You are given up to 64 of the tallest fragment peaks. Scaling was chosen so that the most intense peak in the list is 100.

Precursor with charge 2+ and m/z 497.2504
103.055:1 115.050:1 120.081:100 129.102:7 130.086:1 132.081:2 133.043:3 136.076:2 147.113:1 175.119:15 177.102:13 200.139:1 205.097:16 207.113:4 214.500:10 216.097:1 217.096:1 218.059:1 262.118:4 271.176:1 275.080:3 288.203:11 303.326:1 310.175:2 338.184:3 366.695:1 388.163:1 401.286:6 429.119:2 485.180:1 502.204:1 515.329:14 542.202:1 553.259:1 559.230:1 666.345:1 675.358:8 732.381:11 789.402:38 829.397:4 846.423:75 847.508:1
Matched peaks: 175.119 y1; 288.203 y2; 401.286 y3; 515.329 y4; 675.358 y5; 338.184 y5^2; 732.381 y6; 366.695 y6^2; 789.402 y7; 846.423 y8; 205.097 b2; 262.118 b3; 271.176 y2-NH3; 829.397 y8-NH3; 177.102 a2; 115.050 int GG; 218.059 int GC[Carbamidomethyl]; 275.080 int C[Carbamidomethyl]N; 388.163 int C[Carbamidomethyl]NI; 120.081 imm(F); 133.043 imm(C(cam))
Putative peptide: FGGGC[Carbamidomethyl]NILR (almost certain)
Formula: C42H68N14O12S
Precursor mass error: +0.1 ppm
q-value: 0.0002

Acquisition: Species: Nautilia sp. PV-1. Conditions of this sample: strain: PV-1; material: cells; genome: NZ_CP026530. Proteolysis was carried out with trypsin. The mass spectrometer was Q Exactive HF.